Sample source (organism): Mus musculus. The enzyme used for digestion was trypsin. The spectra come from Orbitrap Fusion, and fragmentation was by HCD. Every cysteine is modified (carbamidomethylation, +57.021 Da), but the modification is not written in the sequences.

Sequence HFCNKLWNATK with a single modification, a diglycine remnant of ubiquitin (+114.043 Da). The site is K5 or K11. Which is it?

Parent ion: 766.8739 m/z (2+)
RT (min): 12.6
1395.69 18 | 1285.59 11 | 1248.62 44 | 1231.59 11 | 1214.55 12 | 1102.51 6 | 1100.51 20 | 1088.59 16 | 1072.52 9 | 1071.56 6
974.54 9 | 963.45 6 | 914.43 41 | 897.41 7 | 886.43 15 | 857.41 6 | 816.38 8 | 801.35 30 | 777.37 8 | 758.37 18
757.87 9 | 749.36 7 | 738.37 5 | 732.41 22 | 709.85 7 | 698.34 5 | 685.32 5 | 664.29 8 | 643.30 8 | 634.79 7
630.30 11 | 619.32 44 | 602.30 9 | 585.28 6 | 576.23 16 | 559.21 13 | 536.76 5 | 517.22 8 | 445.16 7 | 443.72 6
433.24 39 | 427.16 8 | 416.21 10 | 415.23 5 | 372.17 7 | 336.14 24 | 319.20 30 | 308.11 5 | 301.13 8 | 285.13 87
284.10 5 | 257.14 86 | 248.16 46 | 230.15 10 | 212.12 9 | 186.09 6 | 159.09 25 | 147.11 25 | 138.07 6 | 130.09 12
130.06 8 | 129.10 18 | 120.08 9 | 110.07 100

The modification is located at K5, i.e. HFCNK(gg)LWNATK. Compatible with y2 at 248.16, y5 at 619.32 and b6 at 914.43: K5. Not compatible: K11.

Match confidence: 0.99
Fragment assignments:
m/z 110.07: imm. H
m/z 120.08: imm. F
m/z 129.10: y1-H2O
m/z 130.09: y1-NH3
m/z 147.11: y1
m/z 159.09: imm. W
m/z 186.09: int NA
m/z 230.15: y2-H2O
m/z 248.16: y2
m/z 257.14: a2
m/z 285.13: b2
m/z 301.13: int WN
m/z 308.11: int FC
m/z 319.20: y3
m/z 372.17: int WNA
m/z 415.23: y4-H2O
m/z 416.21: y4-NH3
m/z 427.16: b3-H2O
m/z 433.24: y4
m/z 445.16: b3
m/z 517.22: int CNK(gg)
m/z 559.21: b4
m/z 619.32: y5
m/z 630.30: int CNK(gg)L
m/z 634.79: b9-NH3++
m/z 643.30: b9++
m/z 664.29: int FCNK(gg)
m/z 698.34: y10++
m/z 732.41: y6
m/z 757.87: parent-H2O++
m/z 758.37: parent-NH3++
m/z 801.35: b5
m/z 886.43: a6
m/z 897.41: b6-NH3
m/z 914.43: b6
m/z 974.54: y7
m/z 1071.56: y8-NH3
m/z 1072.52: a7
m/z 1088.59: y8
m/z 1100.51: b7
m/z 1214.55: b8
m/z 1231.59: y9-NH3
m/z 1248.62: y9
m/z 1285.59: b9
m/z 1395.69: y10